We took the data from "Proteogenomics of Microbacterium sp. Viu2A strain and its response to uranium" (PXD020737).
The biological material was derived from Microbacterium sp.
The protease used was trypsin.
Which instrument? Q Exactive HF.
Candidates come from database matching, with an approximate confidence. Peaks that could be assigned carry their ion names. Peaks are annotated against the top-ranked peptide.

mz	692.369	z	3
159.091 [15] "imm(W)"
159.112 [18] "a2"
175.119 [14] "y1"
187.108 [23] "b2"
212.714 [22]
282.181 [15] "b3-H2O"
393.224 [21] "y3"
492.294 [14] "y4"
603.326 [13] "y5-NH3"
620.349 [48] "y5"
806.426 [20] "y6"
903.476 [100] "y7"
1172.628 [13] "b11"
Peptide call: VSLSLKATQEDPWQVFAR
Estimated confidence: very likely
Alternatives: none
Neutral mass: 2074.085 Da | Residues whose order the peaks leave open: V1-S2, L3-D11, F16-A17